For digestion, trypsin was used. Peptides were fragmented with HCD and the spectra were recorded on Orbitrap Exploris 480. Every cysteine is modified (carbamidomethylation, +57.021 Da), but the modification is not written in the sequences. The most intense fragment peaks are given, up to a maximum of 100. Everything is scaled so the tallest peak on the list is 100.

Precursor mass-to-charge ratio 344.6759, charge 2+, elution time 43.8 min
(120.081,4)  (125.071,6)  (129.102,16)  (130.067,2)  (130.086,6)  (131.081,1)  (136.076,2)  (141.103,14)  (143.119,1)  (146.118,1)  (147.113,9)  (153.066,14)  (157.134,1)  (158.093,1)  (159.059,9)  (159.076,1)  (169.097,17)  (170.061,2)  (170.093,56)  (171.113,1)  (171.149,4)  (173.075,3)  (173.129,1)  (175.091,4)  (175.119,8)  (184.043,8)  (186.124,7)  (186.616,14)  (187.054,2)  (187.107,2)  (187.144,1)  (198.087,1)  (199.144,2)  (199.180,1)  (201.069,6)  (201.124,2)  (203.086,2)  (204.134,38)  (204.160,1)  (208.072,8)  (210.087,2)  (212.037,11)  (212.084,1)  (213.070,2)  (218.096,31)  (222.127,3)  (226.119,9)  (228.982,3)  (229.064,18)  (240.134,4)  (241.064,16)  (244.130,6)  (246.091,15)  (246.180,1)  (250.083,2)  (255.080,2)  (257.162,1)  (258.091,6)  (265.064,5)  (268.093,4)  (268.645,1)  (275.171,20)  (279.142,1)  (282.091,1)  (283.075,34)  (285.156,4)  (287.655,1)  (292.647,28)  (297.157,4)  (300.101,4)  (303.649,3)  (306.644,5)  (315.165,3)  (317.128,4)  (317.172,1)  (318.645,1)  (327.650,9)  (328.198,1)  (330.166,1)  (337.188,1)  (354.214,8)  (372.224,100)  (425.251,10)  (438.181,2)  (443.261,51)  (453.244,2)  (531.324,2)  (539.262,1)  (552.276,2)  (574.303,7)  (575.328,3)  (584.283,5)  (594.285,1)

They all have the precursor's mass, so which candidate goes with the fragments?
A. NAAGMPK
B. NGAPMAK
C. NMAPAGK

(C)
Matches among the b and y ions: 3 for A, 3 for B and 10 for C.

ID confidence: almost certain
Ion assignments:
y4: 372.224
y5: 443.261
y2: 204.134
a2: 218.096
y3: 275.171
b2-NH3: 229.064
int(AP): 169.097
y1-H2O: 129.102
b2: 246.091
int(AP-CO): 141.103
y4 2+: 186.616
y1: 147.113
int(PAG): 226.119
y4-H2O: 354.214
y2-H2O: 186.124
y6: 574.303
y1-NH3: 130.086
b3: 317.128
int(APAG): 297.157
int(APA): 240.134
b3-NH3: 300.101
int(MA-CO): 175.091
int(MA): 203.086
y2-NH3: 187.107
y3-H2O: 257.162
y6 2+: 287.655
y6-NH3 2+: 279.142